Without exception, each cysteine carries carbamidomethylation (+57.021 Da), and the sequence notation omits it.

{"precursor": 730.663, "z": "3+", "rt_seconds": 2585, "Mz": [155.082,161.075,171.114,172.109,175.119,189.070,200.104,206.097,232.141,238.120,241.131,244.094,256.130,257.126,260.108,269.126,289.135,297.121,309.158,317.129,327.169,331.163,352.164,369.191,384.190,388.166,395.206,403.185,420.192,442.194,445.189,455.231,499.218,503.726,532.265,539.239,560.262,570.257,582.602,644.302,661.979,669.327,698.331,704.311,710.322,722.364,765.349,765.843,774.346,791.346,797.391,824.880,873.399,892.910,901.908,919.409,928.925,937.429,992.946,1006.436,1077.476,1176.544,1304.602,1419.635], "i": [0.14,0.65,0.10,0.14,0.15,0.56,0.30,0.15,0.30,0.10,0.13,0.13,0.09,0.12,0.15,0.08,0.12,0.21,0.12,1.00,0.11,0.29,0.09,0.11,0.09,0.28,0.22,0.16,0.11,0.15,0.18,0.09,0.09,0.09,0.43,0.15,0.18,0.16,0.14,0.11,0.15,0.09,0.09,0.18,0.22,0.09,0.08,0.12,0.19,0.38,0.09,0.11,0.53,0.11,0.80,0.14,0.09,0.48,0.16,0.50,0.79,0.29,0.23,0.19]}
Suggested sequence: GMQAGPTQDQVASQSGDHYGR (0.99)
Monoisotopic mass: 2188.9556 Da
Intensity explained: 83%
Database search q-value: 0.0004
From protein: Myophilin-like protein (NEMVEDRAFT_v1g203298, A7RWR1)
Location: 167-187
Organism: Nematostella vectensis
Neutral mass: 2188.967 Da
Order not fixed by the main ion series: G1-M2, G16-D17
Annotation: 317.129 b3; 901.908 y17++; 1077.476 y10; 161.075 a2; 189.070 b2; 873.399 y16++; 1006.436 y9; 937.429 y18++; 532.265 y4; 791.346 y7; 232.141 y2; 200.104 int(QA); 1176.544 y11; 388.166 b4; 1304.602 y12; 395.206 y3; 710.322 y13++; 1419.635 y13; 774.346 y14++; 704.311 y6; 445.189 b5; 992.946 y19-NH3++; 570.257 int(PTQDQ); 175.119 y1; 442.194 int(PTQD); 539.239 y10++; 260.108 int(MQ); 919.409 y8; 155.082 int(GP); 172.109 int(QA-CO); 244.094 int(QD); 289.135 a3; 309.158 int(PTQ-H2O); 765.843 y14-NH3++; 257.126 int(QAG); 892.910 y17-H2O++; 327.169 int(PTQ); 824.880 y15++; 171.114 int(VA); 238.120 int(GPT-H2O); 669.327 int(PTQDQV); 256.130 int(GPT); 384.190 int(GPTQ); 503.726 y9++; 765.349 y14-H2O++

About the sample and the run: Organism of origin: Nematostella vectensis. For digestion, trypsin was used. Tandem mass spectra were obtained on Q Exactive by means of HCD fragmentation.